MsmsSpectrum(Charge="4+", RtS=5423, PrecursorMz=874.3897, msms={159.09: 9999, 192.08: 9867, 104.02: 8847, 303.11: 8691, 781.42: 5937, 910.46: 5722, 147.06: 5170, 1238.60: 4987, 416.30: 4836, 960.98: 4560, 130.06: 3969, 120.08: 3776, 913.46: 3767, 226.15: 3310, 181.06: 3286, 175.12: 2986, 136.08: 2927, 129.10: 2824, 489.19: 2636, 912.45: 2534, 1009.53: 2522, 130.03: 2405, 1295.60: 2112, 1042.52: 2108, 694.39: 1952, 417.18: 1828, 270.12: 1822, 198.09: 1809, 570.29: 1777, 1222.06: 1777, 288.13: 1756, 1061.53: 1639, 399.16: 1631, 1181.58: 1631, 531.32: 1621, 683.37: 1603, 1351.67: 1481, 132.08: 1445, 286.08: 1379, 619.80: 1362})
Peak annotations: 159.09 = imm(W); 303.11 = b2; 781.42 = y6; 910.46 = y7; 147.06 = a1; 1238.60 = y11; 416.30 = y3; 960.98 = y17++; 120.08 = imm(F); 226.15 = int PK; 175.12 = y1; 136.08 = imm(Y); 489.19 = b3; 912.45 = y16++; 1009.53 = y8; 1295.60 = y22++; 1042.52 = y18++; 694.39 = y5; 417.18 = int WTE; 270.12 = int WT-H2O; 570.29 = int PKSEQ; 1222.06 = y21++; 288.13 = int WT; 399.16 = int WTE-H2O; 1181.58 = y10; 531.32 = y4; 683.37 = int PKSEQL; 1351.67 = y12; 286.08 = b2-NH3; 619.80 = y11++
Sequences that fit:
* C[Propionamide]QWTEWFDEDYPKSEQLGGDVESYDKIR: 0.75

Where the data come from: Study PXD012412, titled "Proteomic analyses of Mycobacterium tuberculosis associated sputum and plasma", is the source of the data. The study's record names Mycobacterium tuberculosis and Homo sapiens. Sample details: extract: FASP tryptic digest. The digest was prepared with trypsin. Instrument: Q Exactive; fragmentation: HCD.